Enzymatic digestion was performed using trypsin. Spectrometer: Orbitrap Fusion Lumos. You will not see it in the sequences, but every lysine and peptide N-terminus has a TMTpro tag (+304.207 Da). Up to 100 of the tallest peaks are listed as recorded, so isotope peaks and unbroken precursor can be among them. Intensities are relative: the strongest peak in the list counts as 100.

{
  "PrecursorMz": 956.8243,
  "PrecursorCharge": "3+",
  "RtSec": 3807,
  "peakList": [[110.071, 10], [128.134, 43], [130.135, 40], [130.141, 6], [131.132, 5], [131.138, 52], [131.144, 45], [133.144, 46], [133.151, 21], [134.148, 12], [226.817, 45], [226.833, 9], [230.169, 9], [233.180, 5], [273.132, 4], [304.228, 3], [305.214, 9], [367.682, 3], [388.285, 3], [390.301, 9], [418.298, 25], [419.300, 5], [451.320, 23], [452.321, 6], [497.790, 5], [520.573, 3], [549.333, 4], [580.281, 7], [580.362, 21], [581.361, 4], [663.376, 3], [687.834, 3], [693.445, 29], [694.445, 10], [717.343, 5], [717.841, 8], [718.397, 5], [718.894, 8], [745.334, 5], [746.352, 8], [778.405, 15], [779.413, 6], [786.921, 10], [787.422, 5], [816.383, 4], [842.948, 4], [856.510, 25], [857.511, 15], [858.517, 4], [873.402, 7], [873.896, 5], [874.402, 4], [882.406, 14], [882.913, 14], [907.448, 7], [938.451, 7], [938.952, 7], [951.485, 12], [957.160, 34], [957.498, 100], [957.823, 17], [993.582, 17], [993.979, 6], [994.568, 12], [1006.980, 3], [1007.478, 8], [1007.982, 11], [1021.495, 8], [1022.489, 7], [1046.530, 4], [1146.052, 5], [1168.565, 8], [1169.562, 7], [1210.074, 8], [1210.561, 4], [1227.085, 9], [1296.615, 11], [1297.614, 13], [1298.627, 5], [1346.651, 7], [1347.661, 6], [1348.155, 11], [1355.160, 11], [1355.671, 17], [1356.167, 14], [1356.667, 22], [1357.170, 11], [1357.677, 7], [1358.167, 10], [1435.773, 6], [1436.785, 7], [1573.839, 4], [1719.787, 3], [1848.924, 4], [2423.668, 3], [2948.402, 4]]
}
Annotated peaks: 110.071 is imm H, 128.134 is tag reporter, 130.135 is tag reporter, 130.141 is tag reporter, 131.132 is tag reporter, 131.138 is tag reporter, 131.144 is tag reporter, 133.144 is tag reporter, 133.151 is tag reporter, 134.148 is tag reporter, 305.214 is intact tag, 390.301 is a1+, 418.298 is b1+, 419.300 is b1+ M+1, 451.320 is y1+, 452.321 is y1+ M+1, 549.333 is b2+, 580.362 is y2+, 581.361 is y2+ M+1, 663.376 is b3+, 693.445 is y3+, 694.445 is y3+ M+1, 717.343 is b9++, 717.841 is b9++ M+1, 718.397 is y10++, 718.894 is y10++ M+1, 778.405 is b4+, 779.413 is b4+ M+1, 786.921 is y11++, 787.422 is y11++ M+1, 816.383 is b12-NH3++, 856.510 is y4+, 857.511 is y4+ M+1, 858.517 is y4+ M+2, 873.402 is b13-NH3++, 873.896 is b13-NH3++ M+1, 874.402 is b13-NH3++ M+2, 907.448 is b5+, 938.451 is b14++, 938.952 is b14++ M+1, 1006.980 is b15++, 1021.495 is b6+, 1168.565 is b7+, 1169.562 is b7+ M+1, 1296.615 is b8+, 1297.614 is b8+ M+1, 1298.627 is b8+ M+2, 1435.773 is y10+, 1436.785 is y10+ M+1
Interpretation: IMNDENFQHGGTNIHYLEK
Estimated probability: 99%
Other contenders: none
Modified residues: only the fixed ones
Chemical formula: C114[13C]14H196N30[15N]4O38S
Calculated mass: 2867.4522 Da
Share of listed intensity explained: 55%
Cleavages seen: 14 of 18
Measured neutral mass: 2867.451 Da